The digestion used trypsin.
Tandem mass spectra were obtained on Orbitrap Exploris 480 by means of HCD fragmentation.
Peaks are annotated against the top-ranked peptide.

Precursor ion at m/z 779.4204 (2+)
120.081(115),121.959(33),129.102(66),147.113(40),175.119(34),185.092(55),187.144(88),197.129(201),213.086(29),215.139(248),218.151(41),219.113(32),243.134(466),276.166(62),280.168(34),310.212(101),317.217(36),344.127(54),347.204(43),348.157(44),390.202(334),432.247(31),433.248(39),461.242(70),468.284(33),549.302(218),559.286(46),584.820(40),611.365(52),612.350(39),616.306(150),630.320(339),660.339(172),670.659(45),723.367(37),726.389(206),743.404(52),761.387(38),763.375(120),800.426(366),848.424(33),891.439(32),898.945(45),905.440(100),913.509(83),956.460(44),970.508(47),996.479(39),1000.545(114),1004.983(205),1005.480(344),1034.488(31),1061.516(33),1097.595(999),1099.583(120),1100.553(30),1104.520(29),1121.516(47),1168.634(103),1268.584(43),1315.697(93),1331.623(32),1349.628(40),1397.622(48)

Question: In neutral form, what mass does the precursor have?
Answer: Neutral mass = 2 × (m/z − 1.00728) = 1556.826 Da.

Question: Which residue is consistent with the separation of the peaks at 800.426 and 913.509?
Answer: The gap is 113.083, which matches leucine or isoleucine (L/I), residue mass 113.084.

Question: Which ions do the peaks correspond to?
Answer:
imm(F)	120.081
y1	175.119
int(PS)	185.092
a2	215.139
int(FA)	219.113
b2	243.134
y2	276.166
int(EFA)	348.157
b3	390.202
b4	461.242
int(PSIGL)	468.284
y10(2+)	549.302
y11(2+)	584.820
y5	630.320
y6	743.404
y7	800.426
y8	913.509
y9	1000.545
y10	1097.595
y11	1168.634
y12	1315.697

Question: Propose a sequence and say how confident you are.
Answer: IEFAPSIGLPQETR
Probability correct: 99%

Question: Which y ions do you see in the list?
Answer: y1, y2, y5, y6, y7, y8, y9, y10, y11 and y12.